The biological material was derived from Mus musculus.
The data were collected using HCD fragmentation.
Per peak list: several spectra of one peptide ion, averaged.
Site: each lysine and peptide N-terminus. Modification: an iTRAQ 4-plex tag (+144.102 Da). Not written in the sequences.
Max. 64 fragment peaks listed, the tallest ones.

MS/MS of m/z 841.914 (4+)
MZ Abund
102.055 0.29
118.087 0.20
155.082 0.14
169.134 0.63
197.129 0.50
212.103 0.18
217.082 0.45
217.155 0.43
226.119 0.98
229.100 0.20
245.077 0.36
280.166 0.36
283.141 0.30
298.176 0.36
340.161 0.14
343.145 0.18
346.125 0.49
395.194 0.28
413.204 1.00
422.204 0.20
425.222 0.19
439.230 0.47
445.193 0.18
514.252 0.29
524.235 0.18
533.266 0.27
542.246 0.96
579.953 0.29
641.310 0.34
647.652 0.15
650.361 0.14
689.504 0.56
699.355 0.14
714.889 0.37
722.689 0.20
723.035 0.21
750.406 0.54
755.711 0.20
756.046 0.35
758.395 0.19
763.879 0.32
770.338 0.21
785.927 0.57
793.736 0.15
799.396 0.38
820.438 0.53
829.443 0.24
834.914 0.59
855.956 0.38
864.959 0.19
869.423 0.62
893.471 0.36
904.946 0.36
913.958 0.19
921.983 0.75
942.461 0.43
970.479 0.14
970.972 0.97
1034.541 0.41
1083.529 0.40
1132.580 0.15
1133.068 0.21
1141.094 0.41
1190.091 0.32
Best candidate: KKPS(ph)EGEEEAASAGGPQVNPMPVTDEVV - 99%
Molecular formula: C132[13C]9H231N35[15N]3O52PS
Calculated monoisotopic mass: 3363.6271 Da
Explained intensity: 87%
Bond coverage: 14 of 27
Protein match: Cytochrome b-245 light chain (Cyba, Q61462)
Protein positions: 165-192
Residues the ladder does not order: K1-K2, P3-E8, S12-A13, P16-Q17, P20-M21, P22-E26
Identified fragments: 118.09 y1, 217.16 y2, 758.40 y7, 689.50 b2, 699.36 b8^2, 763.88 b9^2, 799.40 b10^2, 533.27 b10^3, 834.91 b11^2, 913.96 b13^2, 942.46 b14^2, 970.97 b15^2, 647.65 b15^3, 1083.53 b17^2, 722.69 b17^3, 1133.07 b18^2, 755.71 b18^3, 1190.09 b19^2, 714.89 b9-H3PO4^2, 750.41 b10-H3PO4^2, 785.93 b11-H3PO4^2, 829.44 b12-H3PO4^2, 869.42 b12-H2O^2, 864.96 b13-H3PO4^2, 904.95 b13-H2O^2, 893.47 b14-H3PO4^2, 921.98 b15-H3PO4^2, 1034.54 b17-H3PO4^2, 1141.09 b19-H3PO4^2, 155.08 GP internal, 169.13 PV-CO internal, 197.13 PV internal, 212.10 NP internal, 217.08 TD internal, 226.12 PQ internal, 229.10 PM internal, 245.08 DE internal, 280.17 PVT-H2O internal, 283.14 GPQ internal, 298.18 PVT internal, 340.16 GGPQ internal, 343.15 NPM internal, 346.13 TDE internal, 413.20 PVTD internal, 425.22 PMPV internal, 439.23 PQVN internal, 445.19 VTDE internal, 542.25 PVTDE internal, 641.31 PVTDEV internal, 102.06 imm. E, 723.04 b17^3 13C, 756.05 b18^3 13C